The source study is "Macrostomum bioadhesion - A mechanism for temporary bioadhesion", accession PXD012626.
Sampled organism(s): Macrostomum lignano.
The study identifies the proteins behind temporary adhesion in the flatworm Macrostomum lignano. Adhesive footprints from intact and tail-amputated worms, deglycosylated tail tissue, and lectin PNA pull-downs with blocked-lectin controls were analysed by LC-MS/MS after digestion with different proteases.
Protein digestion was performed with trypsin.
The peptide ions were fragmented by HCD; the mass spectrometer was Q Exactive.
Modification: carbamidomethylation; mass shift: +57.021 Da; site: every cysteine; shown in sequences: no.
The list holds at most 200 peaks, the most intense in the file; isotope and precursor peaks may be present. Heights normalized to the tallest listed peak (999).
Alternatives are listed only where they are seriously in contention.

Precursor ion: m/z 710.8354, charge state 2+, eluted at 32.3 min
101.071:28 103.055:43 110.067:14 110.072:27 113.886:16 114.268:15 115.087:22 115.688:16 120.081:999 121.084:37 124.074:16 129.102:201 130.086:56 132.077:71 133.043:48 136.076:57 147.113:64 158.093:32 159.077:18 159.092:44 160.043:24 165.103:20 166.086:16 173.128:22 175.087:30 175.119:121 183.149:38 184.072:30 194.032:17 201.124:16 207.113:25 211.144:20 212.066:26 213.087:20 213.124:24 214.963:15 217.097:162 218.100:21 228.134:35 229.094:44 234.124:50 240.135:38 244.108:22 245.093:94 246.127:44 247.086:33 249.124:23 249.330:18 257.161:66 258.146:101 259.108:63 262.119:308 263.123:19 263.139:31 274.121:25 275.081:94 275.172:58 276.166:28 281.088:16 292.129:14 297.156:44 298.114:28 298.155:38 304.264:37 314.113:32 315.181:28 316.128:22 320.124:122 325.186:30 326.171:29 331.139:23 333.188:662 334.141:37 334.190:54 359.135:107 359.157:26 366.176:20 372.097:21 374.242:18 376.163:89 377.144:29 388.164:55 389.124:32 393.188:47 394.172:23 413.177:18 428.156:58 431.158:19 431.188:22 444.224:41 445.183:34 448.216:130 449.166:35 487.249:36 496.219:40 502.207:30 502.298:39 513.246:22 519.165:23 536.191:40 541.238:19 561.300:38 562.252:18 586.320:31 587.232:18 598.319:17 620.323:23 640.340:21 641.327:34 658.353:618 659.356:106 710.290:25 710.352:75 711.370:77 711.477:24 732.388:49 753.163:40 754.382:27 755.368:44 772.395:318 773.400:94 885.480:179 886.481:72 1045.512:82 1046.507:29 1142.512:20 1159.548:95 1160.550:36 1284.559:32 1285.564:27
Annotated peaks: imm F 120.081 | y3 333.188 | y6 658.353 | y7 772.395 | b2 262.119 | y8 885.480 | y4 448.216 | y1 175.119 | b3-17 359.135 | y6+i 659.356 | y10 1159.548 | internal-NC 275.081 | b2-17 245.093 | y7+i 773.400 | b3 376.163 | y9 1045.512 | y8+i 886.481 | internal-NCL 388.164 | y3+i 334.190 | a2 234.124 | imm C(cam) 133.043 | internal-CL-28 246.127 | internal-NN 229.094 | y7-17 755.368 | b4 536.191 | y5 561.300 | internal-PI-28 183.149 | imm F+i 121.084 | y10+i 1160.550 | internal-LN 228.134 | y6-17 641.327 | internal-NC-28 247.086 | internal-NNC 389.124 | y1-17 158.093 | internal-NNCL 502.207 | internal-LNP 325.186 | y9+i 1046.507 | internal-PID 326.171 | y3-18 315.181 | y2 276.166 | y7-18 754.382 | internal-CL 274.121 | b4-17 519.165 | y4-17 431.188 | b2-18 244.108 | y6-18 640.340 | internal-PI 211.144 | b2+i 263.123 | internal-GT 159.077
Likeliest peptide: FNNCLNPIDGTR (prob. 0.99)
Theoretical neutral mass: 1419.6565 Da
Share of listed intensity explained: 64%
Backbone bonds with an ion: 10 of 11
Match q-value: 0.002
Precursor neutral mass: 1419.656 Da
Residues the ladder does not order: F1-N2